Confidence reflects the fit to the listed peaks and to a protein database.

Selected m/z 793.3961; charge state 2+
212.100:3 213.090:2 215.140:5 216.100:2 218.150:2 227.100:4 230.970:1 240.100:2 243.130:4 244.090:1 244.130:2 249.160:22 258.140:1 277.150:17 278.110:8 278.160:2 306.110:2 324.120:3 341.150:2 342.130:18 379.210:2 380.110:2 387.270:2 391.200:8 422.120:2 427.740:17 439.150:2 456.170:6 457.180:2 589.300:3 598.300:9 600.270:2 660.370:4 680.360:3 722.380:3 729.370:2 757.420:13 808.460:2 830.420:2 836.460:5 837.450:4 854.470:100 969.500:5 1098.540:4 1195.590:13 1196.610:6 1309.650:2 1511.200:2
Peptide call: IYNPEDPPGSEVLR (confident)
Modified residues: none
Elemental formula: C70H108N18O24
Precursor mass error: -0.5 ppm
Intensity explained: 80%
Measured neutral mass: 1584.778 Da
Termini: one end was not made by the enzyme
Residues the ladder does not order: I1-Y2, G9-E11, V12-R14
Identified fragments:
387.270: y3
660.370: y6
757.420: y7
379.210: y7^2
854.470: y8
427.740: y8^2
969.500: y9
1098.540: y10
1195.590: y11
598.300: y11^2
1309.650: y12
277.150: b2
391.200: b3
836.460: y8-H2O
837.450: y8-NH3
589.300: y11-H2O^2
600.270: b5-NH3
249.160: a2
227.100: internal PE
324.120: internal PED-H2O
342.130: internal PED
456.170: internal NPED

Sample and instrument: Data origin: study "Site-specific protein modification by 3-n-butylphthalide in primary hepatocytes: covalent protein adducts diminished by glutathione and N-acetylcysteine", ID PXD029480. Sample origin: Rattus norvegicus. The proteins were cleaved with trypsin. Mass spectrometer: Q Exactive HF-X.